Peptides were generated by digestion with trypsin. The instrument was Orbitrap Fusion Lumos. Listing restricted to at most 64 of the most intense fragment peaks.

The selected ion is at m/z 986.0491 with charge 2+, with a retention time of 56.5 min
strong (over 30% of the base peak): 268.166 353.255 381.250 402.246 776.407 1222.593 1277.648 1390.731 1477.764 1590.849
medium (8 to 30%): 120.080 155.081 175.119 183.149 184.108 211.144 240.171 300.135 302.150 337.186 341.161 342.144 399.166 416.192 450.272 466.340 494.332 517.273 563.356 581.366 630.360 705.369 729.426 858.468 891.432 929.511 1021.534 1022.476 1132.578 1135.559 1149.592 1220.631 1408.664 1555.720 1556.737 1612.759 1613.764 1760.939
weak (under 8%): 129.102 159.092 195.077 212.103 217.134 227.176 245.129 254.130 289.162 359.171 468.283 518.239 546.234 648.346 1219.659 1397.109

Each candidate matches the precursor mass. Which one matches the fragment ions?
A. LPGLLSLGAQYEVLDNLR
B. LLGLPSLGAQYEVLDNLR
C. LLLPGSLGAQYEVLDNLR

Candidate A: LPGLLSLGAQYEVLDNLR. Matched b and y ions by option: 20 for A, 16 for B and 16 for C.

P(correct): 99%
Annotation: y(11) (1277.65) | b(3) (268.17) | y(13) (1477.76) | a(4) (353.26) | b(4) (381.25) | y(3) (402.25) | y(14) (1590.85) | y(12) (1390.73) | internal-PG (155.08) | y(10) (1220.63) | y(9) (1149.59) | y(1) (175.12) | y(8) (1021.53) | a(3) (240.17) | a(5) (466.34) | y(7) (858.47) | y(16) (1760.94) | y(5) (630.36) | b(6)-H2O (563.36) | y(6) (729.43) | a(2) (183.15) | y(17)^2 (929.51) | b(5) (494.33) | b(6) (581.37) | y(4) (517.27) | b(2) (211.14) | internal-PGLLS (468.28) | internal-LL (227.18)